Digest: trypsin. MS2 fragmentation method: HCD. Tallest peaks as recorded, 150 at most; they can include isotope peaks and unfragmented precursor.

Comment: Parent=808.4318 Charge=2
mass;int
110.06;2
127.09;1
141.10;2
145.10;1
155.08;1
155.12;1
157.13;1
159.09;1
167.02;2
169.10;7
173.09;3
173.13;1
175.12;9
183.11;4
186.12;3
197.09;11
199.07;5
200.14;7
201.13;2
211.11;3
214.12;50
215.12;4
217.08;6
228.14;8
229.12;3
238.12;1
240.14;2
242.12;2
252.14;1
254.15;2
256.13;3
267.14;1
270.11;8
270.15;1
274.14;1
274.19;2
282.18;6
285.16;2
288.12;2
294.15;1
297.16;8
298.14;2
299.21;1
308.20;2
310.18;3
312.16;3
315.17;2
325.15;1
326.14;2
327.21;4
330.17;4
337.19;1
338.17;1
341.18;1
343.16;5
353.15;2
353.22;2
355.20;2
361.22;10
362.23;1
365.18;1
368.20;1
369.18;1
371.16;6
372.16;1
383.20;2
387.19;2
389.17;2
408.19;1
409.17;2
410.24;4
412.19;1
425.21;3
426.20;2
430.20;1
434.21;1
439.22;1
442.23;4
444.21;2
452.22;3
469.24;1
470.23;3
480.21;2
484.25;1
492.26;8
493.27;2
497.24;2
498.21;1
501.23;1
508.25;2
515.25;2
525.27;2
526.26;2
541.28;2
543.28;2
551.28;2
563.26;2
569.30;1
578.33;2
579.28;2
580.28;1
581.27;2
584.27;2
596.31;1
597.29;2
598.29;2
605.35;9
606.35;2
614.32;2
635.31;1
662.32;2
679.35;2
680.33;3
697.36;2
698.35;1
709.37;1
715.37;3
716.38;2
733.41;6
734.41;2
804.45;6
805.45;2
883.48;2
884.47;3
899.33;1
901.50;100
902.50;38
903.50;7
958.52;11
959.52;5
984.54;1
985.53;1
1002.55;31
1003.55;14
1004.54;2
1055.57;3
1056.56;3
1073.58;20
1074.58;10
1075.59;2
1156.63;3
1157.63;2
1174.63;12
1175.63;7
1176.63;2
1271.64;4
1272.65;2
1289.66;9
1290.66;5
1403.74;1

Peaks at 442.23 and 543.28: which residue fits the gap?
For a gap of 101.05, the match is threonine (T), with residue mass 101.05.

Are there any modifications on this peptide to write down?
Yes. Reportable: deamidation on N4.

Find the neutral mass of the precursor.
The value is 1614.849 Da, the product of (m/z − 1.00728) and 2.

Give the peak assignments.
175.12 = y1, 274.19 = y2, 361.22 = y3, 492.26 = y4, 605.35 = y5, 733.41 = y6, 804.45 = y7, 901.50 = y8, 1002.55 = y9, 1073.58 = y10, 1174.63 = y11, 1289.66 = y12, 214.12 = b2, 327.21 = b3, 442.23 = b4, 543.28 = b5, 614.32 = b6, 715.37 = b7, 883.48 = y8-H2O, 884.47 = y8-NH3, 984.54 = y9-H2O, 985.53 = y9-NH3, 1055.57 = y10-H2O, 1156.63 = y11-H2O, 1271.64 = y12-H2O, 197.09 = b2-NH3, 310.18 = b3-NH3, 425.21 = b4-NH3, 525.27 = b5-H2O, 526.26 = b5-NH3, 596.31 = b6-H2O, 597.29 = b6-NH3, 697.36 = b7-H2O, 698.35 = b7-NH3, 186.12 = a2, 299.21 = a3, 141.10 = int PA-CO, 145.10 = int TA-CO, 155.08 = int TA-H2O, 169.10 = int PA, 173.09 = int TA, 199.07 = int N[+0.9840]T-H2O, 200.14 = int NI-CO, 201.13 = int IN[+0.9840]-CO, 217.08 = int N[+0.9840]T, 228.14 = int NI, 229.12 = int IN[+0.9840], 252.14 = int ATP-H2O, 256.13 = int TAT-H2O, 270.11 = int N[+0.9840]TA-H2O, 270.15 = int ATP, 274.14 = int TAT, 288.12 = int N[+0.9840]TA, 297.16 = int PAQ, 312.16 = int IN[+0.9840]T-H2O, 330.17 = int IN[+0.9840]T, 341.18 = int ATPA, 343.16 = int NIN[+0.9840], 389.17 = int N[+0.9840]TAT, 410.24 = int PAQL, 444.21 = int NIN[+0.9840]T, 541.28 = int PAQLM, 215.12 = b2 iso1, 362.23 = y3 iso1, 493.27 = y4 iso1, 606.35 = y5 iso1, 716.38 = b7 iso1, 734.41 = y6 iso1, 805.45 = y7 iso1, 902.50 = y8 iso1, 903.50 = y8 iso2, 1003.55 = y9 iso1, 1004.54 = y9 iso2, 1056.56 = y10-H2O iso1, 1074.58 = y10 iso1, 1075.59 = y10 iso2, 1157.63 = y11-H2O iso1, 1175.63 = y11 iso1, 1176.63 = y11 iso2, 1272.65 = y12-H2O iso1, 1290.66 = y12 iso1

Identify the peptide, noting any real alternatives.
VNIN[+0.9840]TATPAQLMSVR (almost certain, 99%)

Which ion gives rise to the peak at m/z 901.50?
The ion y8 gives the peak at m/z 901.50; it corresponds to the last 8 residues (PAQLMSVR), charge 1+.

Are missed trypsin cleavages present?
No.

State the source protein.
Endonuclease/exonuclease/phosphatase family domain-containing protein 1 (EEPD1, Q7L9B9), residues 137 to 151.

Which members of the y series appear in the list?
y1, y2, y3, y4, y5, y6, y7, y8, y9, y10, y11 and y12.